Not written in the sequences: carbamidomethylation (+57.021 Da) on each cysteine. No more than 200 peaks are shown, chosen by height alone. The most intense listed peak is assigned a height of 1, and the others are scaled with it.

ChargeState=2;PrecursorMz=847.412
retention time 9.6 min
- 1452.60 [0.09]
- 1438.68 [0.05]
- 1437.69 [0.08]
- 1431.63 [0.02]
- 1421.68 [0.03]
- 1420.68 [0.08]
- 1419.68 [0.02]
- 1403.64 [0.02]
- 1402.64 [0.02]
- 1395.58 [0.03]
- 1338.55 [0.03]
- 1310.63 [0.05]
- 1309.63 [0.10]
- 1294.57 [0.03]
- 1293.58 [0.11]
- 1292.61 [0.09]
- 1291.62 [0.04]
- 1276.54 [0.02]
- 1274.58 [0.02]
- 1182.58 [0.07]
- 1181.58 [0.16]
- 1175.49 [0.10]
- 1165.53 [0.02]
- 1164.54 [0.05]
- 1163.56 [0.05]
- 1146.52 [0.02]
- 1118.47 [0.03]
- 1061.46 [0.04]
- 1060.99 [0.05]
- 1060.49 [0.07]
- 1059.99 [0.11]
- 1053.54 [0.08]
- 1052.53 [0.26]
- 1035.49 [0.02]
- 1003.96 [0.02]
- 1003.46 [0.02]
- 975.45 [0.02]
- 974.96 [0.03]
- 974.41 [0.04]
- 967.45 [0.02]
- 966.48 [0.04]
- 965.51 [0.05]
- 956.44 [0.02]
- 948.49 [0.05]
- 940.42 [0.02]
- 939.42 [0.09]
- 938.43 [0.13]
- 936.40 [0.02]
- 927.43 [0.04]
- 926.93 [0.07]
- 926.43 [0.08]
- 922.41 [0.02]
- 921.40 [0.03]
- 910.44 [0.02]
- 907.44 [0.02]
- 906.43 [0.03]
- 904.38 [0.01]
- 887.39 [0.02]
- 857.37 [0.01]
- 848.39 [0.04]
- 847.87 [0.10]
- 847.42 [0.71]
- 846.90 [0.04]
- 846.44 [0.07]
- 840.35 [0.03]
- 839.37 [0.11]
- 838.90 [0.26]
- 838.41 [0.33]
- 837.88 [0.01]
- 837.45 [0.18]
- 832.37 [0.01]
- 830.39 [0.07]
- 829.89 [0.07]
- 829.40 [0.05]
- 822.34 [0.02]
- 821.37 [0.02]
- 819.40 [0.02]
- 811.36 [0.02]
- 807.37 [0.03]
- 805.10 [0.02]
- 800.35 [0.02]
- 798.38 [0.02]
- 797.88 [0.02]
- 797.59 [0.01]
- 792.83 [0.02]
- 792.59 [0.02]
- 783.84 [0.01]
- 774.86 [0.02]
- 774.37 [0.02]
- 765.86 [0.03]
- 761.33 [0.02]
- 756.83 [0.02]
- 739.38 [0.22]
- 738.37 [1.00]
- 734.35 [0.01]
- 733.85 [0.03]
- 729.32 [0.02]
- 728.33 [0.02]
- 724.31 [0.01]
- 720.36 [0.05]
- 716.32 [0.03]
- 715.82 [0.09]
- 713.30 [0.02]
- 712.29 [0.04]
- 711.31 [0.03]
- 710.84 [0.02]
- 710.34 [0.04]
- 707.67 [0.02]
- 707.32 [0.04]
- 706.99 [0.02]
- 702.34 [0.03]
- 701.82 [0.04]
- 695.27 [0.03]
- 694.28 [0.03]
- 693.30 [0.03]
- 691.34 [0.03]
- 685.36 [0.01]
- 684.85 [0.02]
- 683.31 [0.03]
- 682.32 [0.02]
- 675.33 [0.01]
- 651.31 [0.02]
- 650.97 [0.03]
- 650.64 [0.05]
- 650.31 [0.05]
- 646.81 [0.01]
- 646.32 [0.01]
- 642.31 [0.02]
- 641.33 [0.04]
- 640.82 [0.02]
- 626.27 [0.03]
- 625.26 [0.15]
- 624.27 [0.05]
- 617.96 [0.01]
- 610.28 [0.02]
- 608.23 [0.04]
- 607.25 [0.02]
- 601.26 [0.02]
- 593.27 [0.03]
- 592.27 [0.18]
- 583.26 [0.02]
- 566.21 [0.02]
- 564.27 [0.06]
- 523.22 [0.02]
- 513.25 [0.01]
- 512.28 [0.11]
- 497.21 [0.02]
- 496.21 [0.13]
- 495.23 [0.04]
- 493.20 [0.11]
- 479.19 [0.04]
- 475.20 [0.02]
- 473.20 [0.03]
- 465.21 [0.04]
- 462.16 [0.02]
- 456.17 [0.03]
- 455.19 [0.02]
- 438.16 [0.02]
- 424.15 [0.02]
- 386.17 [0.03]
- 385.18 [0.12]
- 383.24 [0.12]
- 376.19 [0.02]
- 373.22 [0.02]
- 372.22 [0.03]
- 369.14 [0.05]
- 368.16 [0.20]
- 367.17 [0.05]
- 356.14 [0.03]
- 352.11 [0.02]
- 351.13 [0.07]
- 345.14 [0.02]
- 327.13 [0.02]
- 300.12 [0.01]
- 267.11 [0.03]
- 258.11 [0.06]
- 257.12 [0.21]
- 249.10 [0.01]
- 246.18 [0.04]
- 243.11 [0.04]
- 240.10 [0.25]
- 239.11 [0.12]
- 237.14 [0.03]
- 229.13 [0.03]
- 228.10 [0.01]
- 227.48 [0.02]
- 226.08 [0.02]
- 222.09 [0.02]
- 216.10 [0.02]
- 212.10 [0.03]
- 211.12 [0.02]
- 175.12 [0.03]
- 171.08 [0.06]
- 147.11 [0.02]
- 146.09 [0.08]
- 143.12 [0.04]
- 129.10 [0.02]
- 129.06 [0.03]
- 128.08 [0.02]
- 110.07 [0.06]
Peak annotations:
y1: 147.11
y2: 246.18
y3: 383.24
y4: 512.28
y5: 641.33
y6: 738.37
y7: 837.45
y8: 965.51
y9: 1052.53
y10: 1181.58
y11: 1309.63
y12: 1437.69
b2: 257.12
b3: 385.18
b6: 729.32
b7: 857.37
b8: 956.44
y1-H2O: 129.10
y6-H2O: 720.36
y8-NH3: 948.49
y10-H2O: 1163.56
y11-H2O: 1291.62
y11-NH3: 1292.61
y11-H2O++: 646.32
y11-NH3++: 646.81
y12-H2O: 1419.68
y12-NH3: 1420.68
y12-H2O++: 710.34
y13-NH3++: 774.86
b2-H2O: 239.11
b2-NH3: 240.10
b3-H2O: 367.17
b3-NH3: 368.16
b4-H2O: 495.23
b4-NH3: 496.21
b5-H2O: 624.27
b5-NH3: 625.26
b6-H2O: 711.31
b6-NH3: 712.29
b7-H2O: 839.37
b7-NH3: 840.35
b8-H2O: 938.43
b8-NH3: 939.42
b9-H2O: 1035.49
b10-H2O: 1164.54
b12-H2O++: 715.82
a2: 229.13
parent-H2O++: 838.41
int. SQ: 216.10
int. HV: 237.14
int. QE: 258.11
int. EH: 267.11
int. PEE: 356.14
int. QQE: 386.17
int. QQES: 473.20
int. PEEH: 493.20
int. PEEHV: 592.27
immonium H: 110.07
int. PEEHV 13C: 593.27
y12-H2O++ 13C: 710.84
b12-H2O++ 13C: 716.32
y6 13C: 739.38
parent-H2O++ 13C: 838.90
b8-NH3 13C: 940.42
y9 13C: 1053.54
y10 13C: 1182.58
y12-NH3 13C: 1421.68
Match: QQQQESQVPEEHVK
Chance of being right: 0.99
Mods: none | Share of listed intensity explained: 57% | Cleavages seen: 12 of 13 | Protein: Involucrin (IVL, A0ABI0P6Q9) | Taxon: Bos taurus | Measured neutral mass: 1692.809 Da | Order not fixed by the main ion series: none

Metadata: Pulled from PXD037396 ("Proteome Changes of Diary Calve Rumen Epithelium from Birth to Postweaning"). Species: Bos taurus. Rumen epithelium ground in liquid nitrogen, lysed in urea buffer, reduced, alkylated, acetone precipitated, trypsin digested and C18 desalted. Label-free nanoLC-MS/MS on a C18 column with a Q Exactive HF, data-dependent top-40 HCD. Cleaved with trypsin. The mass spectrometer used was Q Exactive HF, with HCD as the fragmentation method.